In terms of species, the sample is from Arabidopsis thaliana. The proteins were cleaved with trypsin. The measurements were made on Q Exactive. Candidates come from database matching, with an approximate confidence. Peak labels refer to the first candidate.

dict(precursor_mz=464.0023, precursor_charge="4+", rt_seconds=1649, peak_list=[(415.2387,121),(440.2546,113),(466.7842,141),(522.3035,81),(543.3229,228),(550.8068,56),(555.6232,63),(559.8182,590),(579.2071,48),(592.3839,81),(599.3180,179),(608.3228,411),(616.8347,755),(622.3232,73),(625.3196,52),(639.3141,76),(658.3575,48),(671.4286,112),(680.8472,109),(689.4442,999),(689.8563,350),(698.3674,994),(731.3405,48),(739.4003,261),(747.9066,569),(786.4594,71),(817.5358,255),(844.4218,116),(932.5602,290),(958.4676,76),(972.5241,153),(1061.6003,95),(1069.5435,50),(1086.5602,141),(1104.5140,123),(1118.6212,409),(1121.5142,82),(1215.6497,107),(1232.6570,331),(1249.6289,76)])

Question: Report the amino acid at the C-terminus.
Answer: Lysine, K.

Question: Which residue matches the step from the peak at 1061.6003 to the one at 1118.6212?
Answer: The difference is 57.0209, which corresponds to glycine (G), residue mass 57.0215.

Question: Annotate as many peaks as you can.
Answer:
592.3839: y5+
689.4442: y6+
817.5358: y7+
932.5602: y8+
466.7842: y8++
1061.6003: y9+
1118.6212: y10+
559.8182: y10++
1232.6570: y11+
616.8347: y11++
698.3674: y12++
747.9066: y13++
522.3035: y9-H2O++
550.8068: y10-H2O++
1215.6497: y11-NH3+
608.3228: y11-NH3++
689.8563: y12-NH3++
739.4003: y13-NH3++
440.2546: b5-H2O+
415.2387: int PGFL

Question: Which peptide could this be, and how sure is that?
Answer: AVSTVYNGEDKPGFLKK
Conf.: confident, 99%